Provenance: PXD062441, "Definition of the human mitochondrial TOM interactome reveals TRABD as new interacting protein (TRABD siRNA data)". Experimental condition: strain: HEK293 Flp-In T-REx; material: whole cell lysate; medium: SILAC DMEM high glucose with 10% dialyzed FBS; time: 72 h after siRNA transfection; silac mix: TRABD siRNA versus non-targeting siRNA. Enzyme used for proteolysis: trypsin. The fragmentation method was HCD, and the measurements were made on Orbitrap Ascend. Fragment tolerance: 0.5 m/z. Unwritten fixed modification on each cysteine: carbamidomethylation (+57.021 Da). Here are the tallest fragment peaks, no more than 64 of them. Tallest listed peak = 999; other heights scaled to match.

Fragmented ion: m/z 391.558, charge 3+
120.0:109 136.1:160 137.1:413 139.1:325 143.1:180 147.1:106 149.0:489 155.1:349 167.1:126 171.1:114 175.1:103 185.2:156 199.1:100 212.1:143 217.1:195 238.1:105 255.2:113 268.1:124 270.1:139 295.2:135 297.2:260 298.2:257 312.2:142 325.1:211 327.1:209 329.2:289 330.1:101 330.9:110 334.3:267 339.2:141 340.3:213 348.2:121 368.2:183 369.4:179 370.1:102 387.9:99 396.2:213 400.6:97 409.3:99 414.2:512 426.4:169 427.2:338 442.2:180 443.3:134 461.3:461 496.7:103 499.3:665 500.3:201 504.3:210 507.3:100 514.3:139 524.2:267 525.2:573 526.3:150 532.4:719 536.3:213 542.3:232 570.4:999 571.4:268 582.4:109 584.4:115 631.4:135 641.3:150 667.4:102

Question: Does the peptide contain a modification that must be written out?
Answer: Yes, the peptide is modified: a heavy SILAC label on K1 and a heavy SILAC label on K12.

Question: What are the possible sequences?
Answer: K(+8.01)GPGLAVQSGDK(+8.01), probability 0.99

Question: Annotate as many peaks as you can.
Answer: 155.1 -> y1+ | 270.1 -> y2+ | 327.1 -> y3+ | 414.2 -> y4+ | 542.3 -> y5+ | 641.3 -> y6+ | 348.2 -> b4+ | 461.3 -> b5+ | 532.4 -> b6+ | 631.4 -> b7+ | 137.1 -> y1-H2O+ | 396.2 -> y4-H2O+ | 524.2 -> y5-H2O+ | 525.2 -> y5-NH3+ | 526.3 -> y5-NH3+ iso1